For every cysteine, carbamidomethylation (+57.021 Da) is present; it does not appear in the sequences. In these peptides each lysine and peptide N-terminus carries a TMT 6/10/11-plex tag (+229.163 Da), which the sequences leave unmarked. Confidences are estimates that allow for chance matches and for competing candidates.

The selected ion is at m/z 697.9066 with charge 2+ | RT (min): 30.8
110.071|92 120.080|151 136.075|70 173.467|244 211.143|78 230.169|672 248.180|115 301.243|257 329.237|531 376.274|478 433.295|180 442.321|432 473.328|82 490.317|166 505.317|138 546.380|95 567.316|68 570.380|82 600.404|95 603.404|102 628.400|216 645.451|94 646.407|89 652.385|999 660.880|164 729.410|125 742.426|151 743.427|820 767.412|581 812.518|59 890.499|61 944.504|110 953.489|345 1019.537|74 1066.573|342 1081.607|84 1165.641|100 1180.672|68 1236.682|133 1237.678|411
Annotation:
- 120.08: imm(F)
- 230.17: whole tag
- 301.24: a1
- 329.24: b1
- 376.27: y1
- 442.32: b2
- 505.32: y2
- 600.40: a3
- 628.40: b3
- 652.39: y3
- 743.43: b4
- 767.41: y4
- 890.50: b5
- 953.49: y5
- 1019.54: b6
- 1066.57: y6
Match: VLWN[Deamidated]FEK, 99%
Modifications: deamidation on N4 | Molecular formula: C62[13C]8H105N11[15N]2O16 | Calculated mass: 1393.8011 Da | Share of listed intensity explained: 68% | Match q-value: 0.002 | From protein: Glutathione peroxidase (CTHT_0029180, G0S830) | Protein positions: 127-133 | Taxon: Chaetomium thermophilum | Order not shown by the fragments: none

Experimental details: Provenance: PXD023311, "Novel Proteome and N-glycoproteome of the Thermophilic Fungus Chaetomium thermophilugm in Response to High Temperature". Source species: Thermochaetoides thermophila. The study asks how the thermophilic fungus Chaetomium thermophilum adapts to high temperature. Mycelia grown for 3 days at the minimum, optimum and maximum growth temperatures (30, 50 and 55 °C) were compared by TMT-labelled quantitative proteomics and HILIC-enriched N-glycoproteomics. Recorded for this sample: strain: CGMCC 3.17990; material: mycelium; medium: CCM medium; time: 3 days growth; temperature: 30, 50 and 55 °C mixed in one TMT set; fraction: 7. Digestion: trypsin. For these measurements the instrument was Q Exactive Plus and fragmentation was done by HCD.